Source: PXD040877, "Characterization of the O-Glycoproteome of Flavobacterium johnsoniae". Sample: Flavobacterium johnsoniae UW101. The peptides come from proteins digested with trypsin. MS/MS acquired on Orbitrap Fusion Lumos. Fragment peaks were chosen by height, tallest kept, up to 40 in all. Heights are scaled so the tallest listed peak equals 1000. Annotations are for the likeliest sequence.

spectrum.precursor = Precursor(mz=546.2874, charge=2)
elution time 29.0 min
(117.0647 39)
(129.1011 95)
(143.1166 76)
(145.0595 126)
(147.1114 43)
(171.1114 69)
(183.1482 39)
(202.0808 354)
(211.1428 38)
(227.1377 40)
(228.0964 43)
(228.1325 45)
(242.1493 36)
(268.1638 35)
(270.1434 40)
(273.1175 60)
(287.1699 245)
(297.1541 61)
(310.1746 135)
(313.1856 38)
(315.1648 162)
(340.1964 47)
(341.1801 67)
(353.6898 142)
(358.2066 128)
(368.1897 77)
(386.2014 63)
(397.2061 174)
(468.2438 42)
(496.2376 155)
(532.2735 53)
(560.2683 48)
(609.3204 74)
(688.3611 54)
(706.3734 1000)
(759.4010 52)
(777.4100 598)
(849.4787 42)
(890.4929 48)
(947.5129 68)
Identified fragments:
y1 +K: 147.1114
y2 +Y: 310.1746
y4 +GE: 496.2376
y5 +L: 609.3204
y6 +P: 706.3734
y6++: 353.6898
y7 +A: 777.4100
y8 +L: 890.4929
y9 +G: 947.5129
b2 +SG: 145.0595
b3 +G: 202.0808
b4 +L: 315.1648
b5 +A: 386.2014
y1-H2O: 129.1011
y6-H2O: 688.3611
y7-H2O: 759.4010
b4-H2O: 297.1541
b5-H2O: 368.1897
a2: 117.0647
a4: 287.1699
a5: 358.2066
int(GL-CO): 143.1166
int(GL): 171.1114
int(PL-CO): 183.1482
int(PL): 211.1428
int(GGL): 228.1325
int(GLA): 242.1493
int(PLG): 268.1638
int(PLGE): 397.2061
int(PLGEY): 560.2683
Interpretation: SGGLAPLGEYK
Probability: 99%
Mods: none | Elemental formula: C49H78N12O16 | Theoretical neutral mass: 1090.5659 Da | Intensity explained: 90% | Bonds covered: 8 of 10 | Protein: UvrABC system protein A (Fjoh_4509, A5FBB4) | Protein positions: 308-318 | Organism: Flavobacterium johnsoniae | Order not fixed by the main ion series: S1-G2, G8-E9